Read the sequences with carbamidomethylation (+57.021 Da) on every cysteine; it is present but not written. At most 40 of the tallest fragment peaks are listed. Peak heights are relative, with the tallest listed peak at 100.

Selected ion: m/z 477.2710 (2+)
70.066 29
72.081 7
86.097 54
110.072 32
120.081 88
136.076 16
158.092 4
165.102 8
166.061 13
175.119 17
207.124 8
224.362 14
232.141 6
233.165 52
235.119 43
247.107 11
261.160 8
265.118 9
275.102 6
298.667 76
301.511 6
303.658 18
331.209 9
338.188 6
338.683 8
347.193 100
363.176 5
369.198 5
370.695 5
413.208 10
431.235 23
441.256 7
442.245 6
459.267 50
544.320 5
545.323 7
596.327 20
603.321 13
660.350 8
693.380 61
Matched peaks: [(175.12, "y1"), (232.14, "y2"), (331.21, "y3"), (459.27, "y4"), (596.33, "y5"), (298.67, "y5 2+"), (693.38, "y6"), (347.19, "y6 2+"), (261.16, "b2"), (158.09, "y1-NH3"), (441.26, "y4-H2O"), (442.25, "y4-NH3"), (338.68, "y6-NH3 2+"), (303.66, "b5-NH3 2+"), (233.17, "a2"), (207.12, "int PH-CO"), (235.12, "int PH"), (363.18, "int PHQ"), (70.07, "imm(P)"), (72.08, "imm(V)"), (86.10, "imm(L/I)"), (110.07, "imm(H)"), (120.08, "imm(F)")]
Candidates, best first:
1. FLPHQVGR - 99%
Theoretical neutral mass: 952.5243 Da | Mass error: +3.3 ppm | Matched intensity: 81% | Bonds covered: 6 of 7 | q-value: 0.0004 | Residues whose order the peaks leave open: F1-L2

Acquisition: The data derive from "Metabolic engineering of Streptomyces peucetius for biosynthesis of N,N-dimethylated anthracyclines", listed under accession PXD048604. The sample was taken from Streptomyces peucetius subsp. caesius. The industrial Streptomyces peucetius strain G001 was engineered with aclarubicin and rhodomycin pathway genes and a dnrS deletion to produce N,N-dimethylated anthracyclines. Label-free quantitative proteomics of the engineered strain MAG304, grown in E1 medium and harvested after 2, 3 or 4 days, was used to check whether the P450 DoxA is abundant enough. Digestion of the proteins employed trypsin. Instrument and fragmentation method: Q Exactive HF, HCD.